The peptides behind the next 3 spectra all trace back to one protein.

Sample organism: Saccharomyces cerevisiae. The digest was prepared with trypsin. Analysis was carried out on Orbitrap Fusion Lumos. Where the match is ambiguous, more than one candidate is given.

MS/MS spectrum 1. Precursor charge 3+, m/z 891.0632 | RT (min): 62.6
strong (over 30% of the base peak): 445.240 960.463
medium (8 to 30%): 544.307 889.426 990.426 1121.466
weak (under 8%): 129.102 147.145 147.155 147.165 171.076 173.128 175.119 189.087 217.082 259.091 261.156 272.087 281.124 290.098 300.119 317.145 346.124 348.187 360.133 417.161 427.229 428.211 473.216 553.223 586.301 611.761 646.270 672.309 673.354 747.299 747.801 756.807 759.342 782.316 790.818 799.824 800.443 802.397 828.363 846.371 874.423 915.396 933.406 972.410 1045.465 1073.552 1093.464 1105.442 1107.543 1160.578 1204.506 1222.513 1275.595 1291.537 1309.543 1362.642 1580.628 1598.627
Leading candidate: VSSFNHSSSGMTSSDSLASEEVPSNK [firm, 99%]
Assigned peaks: 129.102 is y1-H2O+; 171.076 is int. TS-H2O; 189.087 is int. TS; 217.082 is int. SE; 259.091 is int. EE; 261.156 is y2+; 272.087 is int. SSD-H2O; 290.098 is int. SSD; 346.124 is int. SEE; 348.187 is y3+; 417.161 is int. ASEE; 427.229 is y4-H2O+; 428.211 is y4-NH3+; 445.240 is y4+; 544.307 is y5+; 611.761 is b12++; 646.270 is b13-H2O++; 672.309 is b6+; 673.354 is y6+; 747.299 is b15-H2O++; 747.801 is b15-H2O++ iso1; 759.342 is b7+; 790.818 is b16-H2O++; 799.824 is b16++; 802.397 is y7+; 828.363 is b8-H2O+; 846.371 is b8+; 889.426 is y8+; 915.396 is b9-H2O+; 933.406 is b9+; 960.463 is y9+; 972.410 is b10-H2O+; 990.426 is b10+; 1073.552 is y10+; 1121.466 is b11+; 1160.578 is y11+; 1204.506 is b12-H2O+; 1222.513 is b12+; 1275.595 is y12+; 1291.537 is b13-H2O+; 1309.543 is b13+; 1362.642 is y13+; 1580.628 is b16-H2O+; 1598.627 is b16+

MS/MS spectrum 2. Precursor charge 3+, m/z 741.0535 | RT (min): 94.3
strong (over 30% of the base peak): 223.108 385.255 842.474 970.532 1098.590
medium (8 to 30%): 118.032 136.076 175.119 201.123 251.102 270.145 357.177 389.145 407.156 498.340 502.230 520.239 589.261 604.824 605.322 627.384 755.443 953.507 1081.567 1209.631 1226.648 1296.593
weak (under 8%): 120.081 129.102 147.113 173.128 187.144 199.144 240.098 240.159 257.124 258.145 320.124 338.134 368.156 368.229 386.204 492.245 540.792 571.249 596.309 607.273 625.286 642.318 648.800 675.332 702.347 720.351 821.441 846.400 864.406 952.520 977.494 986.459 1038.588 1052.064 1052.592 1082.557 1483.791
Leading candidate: SYSSLSISGIQQQSQEIPLR [firm, 99%]
Assigned peaks: 136.076 is Y immonium; 173.128 is int. SL-CO; 175.119 is y1+; 201.123 is int. SL; 223.108 is a2+; 251.102 is b2+; 257.124 is int. QQ; 258.145 is int. ISG; 320.124 is b3-H2O+; 338.134 is b3+; 368.229 is y3-NH3+; 385.255 is y3+; 386.204 is int. SGIQ; 407.156 is b4-H2O+; 498.340 is y4+; 520.239 is b5-H2O+; 540.792 is y9-H2O++; 604.824 is y10-H2O++; 605.322 is y10-H2O++ iso1; 607.273 is b6-H2O+; 625.286 is b6+; 627.384 is y5+; 720.351 is b7-H2O+; 755.443 is y6+; 842.474 is y7+; 864.406 is b9-H2O+; 952.520 is y8-H2O+; 953.507 is y8-NH3+; 970.532 is y8+; 977.494 is b10-H2O+; 1081.567 is y9-NH3+; 1098.590 is y9+; 1209.631 is y10-NH3+; 1226.648 is y10+; 1483.791 is y13+

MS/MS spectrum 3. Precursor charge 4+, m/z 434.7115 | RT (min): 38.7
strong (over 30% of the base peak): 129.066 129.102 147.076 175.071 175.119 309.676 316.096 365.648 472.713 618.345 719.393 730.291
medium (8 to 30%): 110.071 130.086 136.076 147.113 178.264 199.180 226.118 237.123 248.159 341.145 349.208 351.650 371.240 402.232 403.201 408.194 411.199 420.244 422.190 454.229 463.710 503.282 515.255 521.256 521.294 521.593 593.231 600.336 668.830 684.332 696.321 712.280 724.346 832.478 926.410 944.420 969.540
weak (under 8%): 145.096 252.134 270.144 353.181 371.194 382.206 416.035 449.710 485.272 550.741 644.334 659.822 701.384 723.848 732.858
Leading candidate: SSPQDHDHLTPTATTK [firm, 99%]
Assigned peaks: 110.071 is H immonium; 129.102 is y1-H2O+; 130.086 is y1-NH3+; 147.076 is a2+; 147.113 is y1+; 175.071 is b2+; 226.118 is int. PQ; 248.159 is y2+; 252.134 is int. PTA-H2O; 270.144 is int. PTA; 309.676 is y6++; 341.145 is int. PQD; 349.208 is y3+; 371.194 is int. TPTA; 402.232 is y4-H2O+; 420.244 is y4+; 485.272 is y9++; 503.282 is y5-H2O+; 521.256 is y14+++; 521.294 is y5+; 521.593 is y14+++ iso1; 550.741 is b10-H2O++; 593.231 is int. PQDHD; 600.336 is y6-H2O+; 618.345 is y6+; 659.822 is y12-H2O++; 668.830 is y12++; 701.384 is y7-H2O+; 719.393 is y7+; 723.848 is y13-H2O++; 724.346 is y13-NH3++; 730.291 is int. PQDHDH; 732.858 is y13++; 832.478 is y8+; 969.540 is y9+

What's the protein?
Oxysterol-binding protein homolog 3 (OSH3, P38713).

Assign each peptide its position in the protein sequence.
SYSSLSISGIQQQSQEIPLR (106-125), SSPQDHDHLTPTATTK (343-358), VSSFNHSSSGMTSSDSLASEEVPSNK (434-459).

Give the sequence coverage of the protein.
62 of the 996 residues, or 6%.